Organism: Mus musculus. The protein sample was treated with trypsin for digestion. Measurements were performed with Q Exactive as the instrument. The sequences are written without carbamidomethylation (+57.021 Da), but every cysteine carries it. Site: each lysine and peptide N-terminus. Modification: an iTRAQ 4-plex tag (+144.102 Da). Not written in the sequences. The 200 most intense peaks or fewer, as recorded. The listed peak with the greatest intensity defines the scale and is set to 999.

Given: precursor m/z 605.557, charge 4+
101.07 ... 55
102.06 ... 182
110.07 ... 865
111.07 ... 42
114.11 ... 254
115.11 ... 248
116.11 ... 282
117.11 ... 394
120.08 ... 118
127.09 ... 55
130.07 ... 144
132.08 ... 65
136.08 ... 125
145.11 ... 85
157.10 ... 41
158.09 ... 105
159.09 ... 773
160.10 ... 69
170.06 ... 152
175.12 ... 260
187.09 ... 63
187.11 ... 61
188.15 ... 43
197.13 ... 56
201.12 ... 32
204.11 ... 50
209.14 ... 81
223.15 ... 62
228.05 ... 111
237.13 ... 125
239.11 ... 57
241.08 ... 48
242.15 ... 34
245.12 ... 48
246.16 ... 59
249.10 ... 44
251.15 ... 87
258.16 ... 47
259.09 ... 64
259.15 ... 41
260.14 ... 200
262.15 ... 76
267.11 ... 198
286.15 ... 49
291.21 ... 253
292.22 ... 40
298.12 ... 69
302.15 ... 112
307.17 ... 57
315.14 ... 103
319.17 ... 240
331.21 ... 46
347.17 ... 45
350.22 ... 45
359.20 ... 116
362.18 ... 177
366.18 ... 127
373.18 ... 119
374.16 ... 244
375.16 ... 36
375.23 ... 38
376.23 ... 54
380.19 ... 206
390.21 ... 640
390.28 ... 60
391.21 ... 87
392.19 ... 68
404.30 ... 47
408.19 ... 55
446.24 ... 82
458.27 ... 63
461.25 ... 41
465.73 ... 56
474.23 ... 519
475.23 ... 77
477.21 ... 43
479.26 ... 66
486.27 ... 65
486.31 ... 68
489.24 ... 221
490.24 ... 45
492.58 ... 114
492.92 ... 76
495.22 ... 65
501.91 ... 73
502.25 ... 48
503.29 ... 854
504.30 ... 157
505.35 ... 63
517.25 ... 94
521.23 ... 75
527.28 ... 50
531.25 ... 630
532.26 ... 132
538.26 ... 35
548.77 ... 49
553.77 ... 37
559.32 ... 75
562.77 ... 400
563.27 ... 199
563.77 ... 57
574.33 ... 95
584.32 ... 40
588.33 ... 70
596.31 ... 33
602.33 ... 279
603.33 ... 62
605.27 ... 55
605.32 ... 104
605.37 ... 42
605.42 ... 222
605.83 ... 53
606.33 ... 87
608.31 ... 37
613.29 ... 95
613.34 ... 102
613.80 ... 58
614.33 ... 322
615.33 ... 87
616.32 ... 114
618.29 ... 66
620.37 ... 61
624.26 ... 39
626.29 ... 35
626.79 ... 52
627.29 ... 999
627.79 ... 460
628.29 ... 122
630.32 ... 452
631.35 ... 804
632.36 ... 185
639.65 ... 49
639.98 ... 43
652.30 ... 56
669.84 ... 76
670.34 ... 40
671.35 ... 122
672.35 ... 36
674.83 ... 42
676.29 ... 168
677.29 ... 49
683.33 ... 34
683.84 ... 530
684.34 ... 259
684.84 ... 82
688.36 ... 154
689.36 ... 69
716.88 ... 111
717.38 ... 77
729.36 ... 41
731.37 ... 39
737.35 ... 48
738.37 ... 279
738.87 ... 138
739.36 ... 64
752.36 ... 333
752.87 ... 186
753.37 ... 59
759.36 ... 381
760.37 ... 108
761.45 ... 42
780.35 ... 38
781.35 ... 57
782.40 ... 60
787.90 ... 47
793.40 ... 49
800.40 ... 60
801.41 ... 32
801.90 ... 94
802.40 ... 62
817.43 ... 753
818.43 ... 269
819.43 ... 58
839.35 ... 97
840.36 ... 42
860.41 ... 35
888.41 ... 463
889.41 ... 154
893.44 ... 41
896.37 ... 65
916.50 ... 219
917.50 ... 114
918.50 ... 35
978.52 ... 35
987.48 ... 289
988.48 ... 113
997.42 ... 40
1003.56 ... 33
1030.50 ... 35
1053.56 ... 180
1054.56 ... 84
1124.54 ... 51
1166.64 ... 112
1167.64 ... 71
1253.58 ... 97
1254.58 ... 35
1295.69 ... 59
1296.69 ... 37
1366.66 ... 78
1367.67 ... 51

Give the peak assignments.
175.12  y1
262.15  y2
319.17  y3
390.21  y4
503.29  y5
631.35  y6
817.43  y7
916.50  y8
1053.56  y9
527.28  y9 2+
1166.64  y10
1295.69  y11
716.88  y12 2+
260.14  b1
359.20  b2
474.23  b3
531.25  b4
630.32  b5
759.36  b6
888.41  b7
987.48  b8
1124.54  b9
562.77  b9 2+
1253.58  b10
627.29  b10 2+
1366.66  b11
683.84  b11 2+
752.36  b12 2+
501.91  b12 3+
801.90  b13 2+
639.65  b15 3+
158.09  y1-NH3
245.12  y2-NH3
302.15  y3-NH3
373.18  y4-NH3
486.27  y5-NH3
613.34  y6-H2O
614.33  y6-NH3
307.17  y6-H2O 2+
800.40  y7-NH3
553.77  b9-H2O 2+
618.29  b10-H2O 2+
674.83  b11-H2O 2+
331.21  a2
446.24  a3
602.33  a5
731.37  a6
860.41  a7
157.10  internal GV
209.14  internal VH-CO
223.15  internal LH-CO
237.13  internal VH
239.11  internal HE-CO
241.08  internal EE-H2O
242.15  internal QL
249.10  internal HE-H2O
251.15  internal LH
258.16  internal VW-CO
259.09  internal EE
267.11  internal HE
286.15  internal VW
315.14  internal WQ
350.22  internal LHV
362.18  internal HEL-H2O
366.18  internal EVH
380.19  internal HEL
479.26  internal VHEL
495.22  internal EEVH
517.25  internal HELH
101.07  Q immonium
102.06  E immonium
110.07  H immonium
159.09  W immonium
145.11  intact tag
114.11  reporter
115.11  reporter
116.11  reporter
117.11  reporter
111.07  H immonium 13C
160.10  W immonium 13C
391.21  y4 13C
475.23  b3 13C
502.25  b12 3+ 13C
504.30  y5 13C
532.26  b4 13C
563.27  b9 2+ 13C
563.77  b9 2+ 13C2
603.33  a5 13C
615.33  y6-NH3 13C
627.79  b10 2+ 13C
628.29  b10 2+ 13C2
632.36  y6 13C
639.98  b15 3+ 13C
684.34  b11 2+ 13C
684.84  b11 2+ 13C2
717.38  y12 2+ 13C
752.87  b12 2+ 13C
753.37  b12 2+ 13C2
760.37  b6 13C
801.41  y7-NH3 13C
802.40  b13 2+ 13C
818.43  y7 13C
819.43  y7 13C2
889.41  b7 13C
917.50  y8 13C
918.50  y8 13C2
988.48  b8 13C
1054.56  y9 13C
1167.64  y10 13C
1254.58  b10 13C
1296.69  y11 13C
1367.67  b11 13C

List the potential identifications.
DVDGVEEVHELHVWQLAGSR (prob. 99%)

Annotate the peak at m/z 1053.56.
m/z 1053.56 = y9; the last 9 residues (HVWQLAGSR), charge 1+.

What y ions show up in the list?
y1, y2, y3, y4, y5, y6, y7, y8, y9, y10, y11 and y12.

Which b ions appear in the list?
b1, b2, b3, b4, b5, b6, b7, b8, b9, b10, b11, b12, b13 and b15.